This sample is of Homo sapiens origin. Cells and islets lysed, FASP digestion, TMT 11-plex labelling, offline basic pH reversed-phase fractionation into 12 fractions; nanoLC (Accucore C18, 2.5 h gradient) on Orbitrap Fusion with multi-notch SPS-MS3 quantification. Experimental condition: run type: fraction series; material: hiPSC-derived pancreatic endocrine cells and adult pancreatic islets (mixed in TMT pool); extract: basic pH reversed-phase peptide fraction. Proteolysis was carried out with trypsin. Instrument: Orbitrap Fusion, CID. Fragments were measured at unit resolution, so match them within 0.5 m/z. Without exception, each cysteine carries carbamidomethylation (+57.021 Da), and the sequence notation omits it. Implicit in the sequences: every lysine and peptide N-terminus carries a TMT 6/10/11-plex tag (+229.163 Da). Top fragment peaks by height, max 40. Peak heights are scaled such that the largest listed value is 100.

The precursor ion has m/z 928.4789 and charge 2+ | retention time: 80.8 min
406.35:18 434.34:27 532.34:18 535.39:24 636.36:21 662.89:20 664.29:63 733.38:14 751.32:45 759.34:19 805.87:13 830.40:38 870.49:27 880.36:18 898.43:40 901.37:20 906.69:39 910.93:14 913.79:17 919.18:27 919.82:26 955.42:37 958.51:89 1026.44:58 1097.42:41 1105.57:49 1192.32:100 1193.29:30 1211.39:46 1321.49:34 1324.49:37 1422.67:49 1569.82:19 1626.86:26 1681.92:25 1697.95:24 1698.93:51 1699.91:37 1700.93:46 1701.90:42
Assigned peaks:
406.35: a2
434.34: b2
532.34: y5
535.39: b3
636.36: a4
664.29: b4
733.38: b5-H2O
751.32: b5
759.34: y7
830.40: y8
870.49: a6
880.36: b6-H2O
898.43: b6
901.37: y9
919.18: parent-H2O++
955.42: b7
958.51: y10
1026.44: b8
1097.42: b9
1105.57: y11
1192.32: y12
1193.29: y12 iso1
1211.39: b10
1321.49: y13
1324.49: b11
1422.67: y14
1569.82: y15
1681.92: b15
ID: GFTESFGAANISQAAR
Confidence: 99%
Lower-ranked matches: none close
Cleavages seen: 12 of 15
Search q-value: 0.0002
Protein's organism: Homo sapiens
Neutral mass: 1854.943 Da